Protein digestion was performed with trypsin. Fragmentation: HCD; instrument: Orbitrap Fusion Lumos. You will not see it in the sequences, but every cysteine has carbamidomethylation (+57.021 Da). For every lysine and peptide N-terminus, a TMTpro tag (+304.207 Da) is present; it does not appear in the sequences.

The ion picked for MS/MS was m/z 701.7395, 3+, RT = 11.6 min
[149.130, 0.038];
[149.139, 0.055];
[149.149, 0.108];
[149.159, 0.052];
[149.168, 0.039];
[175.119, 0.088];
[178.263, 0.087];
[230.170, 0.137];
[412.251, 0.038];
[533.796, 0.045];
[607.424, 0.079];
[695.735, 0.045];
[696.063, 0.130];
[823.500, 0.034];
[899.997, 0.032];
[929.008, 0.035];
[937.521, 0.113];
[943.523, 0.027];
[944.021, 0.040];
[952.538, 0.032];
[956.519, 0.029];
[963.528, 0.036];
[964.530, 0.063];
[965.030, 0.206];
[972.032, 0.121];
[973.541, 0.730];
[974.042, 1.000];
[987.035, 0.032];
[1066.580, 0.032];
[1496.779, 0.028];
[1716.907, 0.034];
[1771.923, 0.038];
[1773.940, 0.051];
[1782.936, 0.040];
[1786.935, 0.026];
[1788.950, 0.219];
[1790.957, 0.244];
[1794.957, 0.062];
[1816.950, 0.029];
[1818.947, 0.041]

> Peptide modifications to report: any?
No.

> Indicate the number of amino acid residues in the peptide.
10 residues.

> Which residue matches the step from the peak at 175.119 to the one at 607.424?
Measured gap 432.305 versus residue mass 432.302: a match to lysine (K) with a TMTpro tag.

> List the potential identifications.
GKNENESEKR (confidence 0.99)

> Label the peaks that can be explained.
mz,ion
175.119,y1 +R
607.424,y2 +K
823.500,y4 +SE
412.251,y4 2+
952.538,y5 +E
1066.580,y6 +N
533.796,y6 2+
1496.779,b8
956.519,b9-NH3 2+
695.735,parent-H2O 3+
696.063,parent-NH3 3+

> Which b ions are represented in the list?
b8.

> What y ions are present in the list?
y1, y2, y4, y5 and y6.

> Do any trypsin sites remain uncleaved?
2, located after K2 and K9.

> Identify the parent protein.
Eukaryotic translation initiation factor 1A, X-chromosomal (Eif1ax, Q8BMJ3), residues 15 to 24; number of other genes with the same peptide: 15.